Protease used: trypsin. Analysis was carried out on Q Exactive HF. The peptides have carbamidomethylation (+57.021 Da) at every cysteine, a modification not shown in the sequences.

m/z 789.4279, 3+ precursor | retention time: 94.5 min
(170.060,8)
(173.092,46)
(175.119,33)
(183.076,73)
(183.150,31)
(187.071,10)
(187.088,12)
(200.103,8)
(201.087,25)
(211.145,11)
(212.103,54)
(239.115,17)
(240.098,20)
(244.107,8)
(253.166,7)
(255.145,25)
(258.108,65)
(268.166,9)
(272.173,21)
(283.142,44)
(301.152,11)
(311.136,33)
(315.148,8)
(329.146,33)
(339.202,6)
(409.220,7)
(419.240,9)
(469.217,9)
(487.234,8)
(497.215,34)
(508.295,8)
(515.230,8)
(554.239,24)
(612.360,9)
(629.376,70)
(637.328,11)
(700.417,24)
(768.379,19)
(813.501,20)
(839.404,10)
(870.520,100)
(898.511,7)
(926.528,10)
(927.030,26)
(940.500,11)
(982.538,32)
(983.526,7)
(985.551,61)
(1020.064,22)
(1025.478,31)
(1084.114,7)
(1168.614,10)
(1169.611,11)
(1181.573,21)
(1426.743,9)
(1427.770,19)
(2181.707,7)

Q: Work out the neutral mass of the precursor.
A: 2365.262 Da, i.e. (m/z − 1.00728) × 3.

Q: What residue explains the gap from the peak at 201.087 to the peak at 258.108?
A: The step is 57.021; glycine (G) has residue mass 57.021 and matches it.

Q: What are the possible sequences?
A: EAGAWGVLRPGTSVN(deam)GLAPLFPR - 99%

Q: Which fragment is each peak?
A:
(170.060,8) [n/a]
(173.092,46) [a2]
(175.119,33) [y1]
(183.076,73) [b2-H2O]
(183.150,31) [internal PL-CO]
(187.071,10) [n/a]
(187.088,12) [n/a]
(200.103,8) [internal AGA]
(201.087,25) [b2]
(211.145,11) [internal PL]
(212.103,54) [n/a]
(239.115,17) [n/a]
(240.098,20) [b3-H2O]
(244.107,8) [internal WG]
(253.166,7) [n/a]
(255.145,25) [y2-NH3]
(258.108,65) [b3]
(268.166,9) [n/a]
(272.173,21) [y2]
(283.142,44) [n/a]
(301.152,11) [a4]
(311.136,33) [b4-H2O]
(315.148,8) [internal GAW]
(329.146,33) [b4]
(339.202,6) [internal GLAP]
(409.220,7) [n/a]
(419.240,9) [y3]
(469.217,9) [n/a]
(487.234,8) [a5]
(497.215,34) [b5-H2O]
(508.295,8) [n/a]
(515.230,8) [b5]
(554.239,24) [b6-H2O]
(612.360,9) [y5-NH3]
(629.376,70) [y5]
(637.328,11) [n/a]
(700.417,24) [y6]
(768.379,19) [b16-H2O++]
(813.501,20) [y7]
(839.404,10) [n/a]
(870.520,100) [y8]
(898.511,7) [n/a]
(926.528,10) [y18++]
(927.030,26) [n/a]
(940.500,11) [b9]
(982.538,32) [n/a]
(983.526,7) [n/a]
(985.551,61) [y9]
(1020.064,22) [n/a]
(1025.478,31) [n/a]
(1084.114,7) [n/a]
(1168.614,10) [n/a]
(1169.611,11) [n/a]
(1181.573,21) [n/a]
(1426.743,9) [n/a]
(1427.770,19) [n/a]
(2181.707,7) [n/a]

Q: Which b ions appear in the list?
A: b2, b3, b4, b5 and b9.